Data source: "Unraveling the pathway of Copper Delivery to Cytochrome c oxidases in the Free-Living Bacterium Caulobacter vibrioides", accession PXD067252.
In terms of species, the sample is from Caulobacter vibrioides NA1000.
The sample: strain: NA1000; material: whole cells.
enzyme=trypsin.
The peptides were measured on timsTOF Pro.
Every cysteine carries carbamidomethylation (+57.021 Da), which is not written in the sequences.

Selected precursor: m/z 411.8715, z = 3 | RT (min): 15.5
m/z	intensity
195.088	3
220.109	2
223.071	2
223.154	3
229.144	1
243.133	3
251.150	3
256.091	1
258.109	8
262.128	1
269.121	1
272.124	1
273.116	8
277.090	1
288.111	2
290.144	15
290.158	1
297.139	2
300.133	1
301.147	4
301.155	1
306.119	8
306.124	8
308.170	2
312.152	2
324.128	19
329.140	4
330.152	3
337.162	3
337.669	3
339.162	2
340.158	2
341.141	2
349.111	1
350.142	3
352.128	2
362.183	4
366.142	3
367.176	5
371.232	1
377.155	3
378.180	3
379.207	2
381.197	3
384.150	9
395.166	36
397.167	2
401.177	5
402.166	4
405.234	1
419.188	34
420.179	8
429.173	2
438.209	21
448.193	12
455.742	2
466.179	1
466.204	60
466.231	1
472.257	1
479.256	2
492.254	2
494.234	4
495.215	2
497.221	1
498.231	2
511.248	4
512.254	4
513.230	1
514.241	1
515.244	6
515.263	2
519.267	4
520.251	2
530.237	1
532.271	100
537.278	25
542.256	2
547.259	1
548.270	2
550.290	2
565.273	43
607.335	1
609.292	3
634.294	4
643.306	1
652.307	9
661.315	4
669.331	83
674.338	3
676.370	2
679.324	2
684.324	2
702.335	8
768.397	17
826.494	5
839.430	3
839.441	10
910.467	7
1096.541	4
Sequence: HGEAAVHIEDR, confident, 99%
Modifications: none | Elemental formula: C51H80N18O18 | Calculated mass: 1232.5898 Da | Backbone bonds with an ion: 10 of 10 | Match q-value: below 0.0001 | From protein: Probable branched-chain-amino-acid aminotransferase (CCNA_01818, A0A0H3CAD9) | Location: 14-24 | Organism: Caulobacter vibrioides | Observed mass: 1232.593 Da
Peaks accounted for:
290.14 → y2+
419.19 → y3+
532.27 → y4+
669.33 → y5+
768.40 → y6+
839.44 → y7+
910.47 → y8+
455.74 → y8++
1096.54 → y10+
195.09 → b2+
324.13 → b3+
395.17 → b4+
466.20 → b5+
565.27 → b6+
702.34 → b7+
530.24 → b10++
273.12 → y2-NH3+
401.18 → y3-H2O+
402.17 → y3-NH3+
515.24 → y4-NH3+
652.31 → y5-NH3+
511.25 → y9-H2O++
306.12 → b3-H2O+
377.16 → b4-H2O+
448.19 → b5-H2O+
547.26 → b6-H2O+
684.32 → b7-H2O+
438.21 → a5+
537.28 → a6+
674.34 → a7+
223.15 → int HI-CO
243.13 → int IE
251.15 → int HI
258.11 → int GEA
272.12 → int EAA
308.17 → int AVH
379.21 → int AAVH
495.22 → int HIED